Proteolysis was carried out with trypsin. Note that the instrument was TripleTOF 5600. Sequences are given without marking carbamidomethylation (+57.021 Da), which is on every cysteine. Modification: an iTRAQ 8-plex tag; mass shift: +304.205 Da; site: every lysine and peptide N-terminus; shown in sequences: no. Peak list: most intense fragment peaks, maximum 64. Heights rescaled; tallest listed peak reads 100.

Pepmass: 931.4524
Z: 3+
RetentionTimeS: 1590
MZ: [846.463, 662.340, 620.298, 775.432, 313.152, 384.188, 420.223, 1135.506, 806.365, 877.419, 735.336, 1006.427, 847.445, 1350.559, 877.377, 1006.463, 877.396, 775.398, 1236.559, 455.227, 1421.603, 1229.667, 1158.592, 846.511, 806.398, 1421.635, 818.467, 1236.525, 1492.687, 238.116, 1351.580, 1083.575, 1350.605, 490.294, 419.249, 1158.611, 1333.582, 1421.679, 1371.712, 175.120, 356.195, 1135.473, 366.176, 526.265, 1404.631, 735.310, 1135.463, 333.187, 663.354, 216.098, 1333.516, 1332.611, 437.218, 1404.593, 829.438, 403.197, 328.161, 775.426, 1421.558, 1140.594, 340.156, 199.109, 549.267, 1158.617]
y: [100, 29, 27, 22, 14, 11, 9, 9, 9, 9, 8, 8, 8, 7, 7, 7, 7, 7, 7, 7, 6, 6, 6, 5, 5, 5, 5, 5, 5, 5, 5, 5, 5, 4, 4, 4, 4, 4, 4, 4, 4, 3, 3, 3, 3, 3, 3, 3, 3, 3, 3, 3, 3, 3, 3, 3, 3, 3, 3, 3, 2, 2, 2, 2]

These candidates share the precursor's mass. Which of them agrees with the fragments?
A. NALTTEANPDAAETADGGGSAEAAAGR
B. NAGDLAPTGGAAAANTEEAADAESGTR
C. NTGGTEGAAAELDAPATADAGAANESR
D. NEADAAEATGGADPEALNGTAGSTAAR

B, peptide NAGDLAPTGGAAAANTEEAADAESGTR. For the b and y ions, the match counts are 3 for A, 21 for B, 2 for C and 2 for D.

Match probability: 0.99
Marked peaks:
- b6, 846.463
- b4, 662.340
- y6, 620.298
- int PTGG, 313.152
- int PTGGA, 384.188
- y4, 420.223
- y8, 806.365
- y7, 735.336
- y10, 1006.427
- y13, 1350.559
- y9, 877.396
- int PTGGAA, 455.227
- y14, 1421.603
- b11, 1229.667
- a6, 818.467
- y12, 1236.525
- b9-H2O, 1083.575
- b2, 490.294
- b1, 419.249
- b10, 1158.611
- b13, 1371.712
- y1, 175.120
- y11, 1135.473
- y3, 333.187
- int NT, 216.098
- y14-NH3, 1404.593
- b6-NH3, 829.438
- y4-NH3, 403.197
- int AAAN, 328.161
- b5, 775.426
- b10-H2O, 1140.594
- int PT, 199.109
- y5, 549.267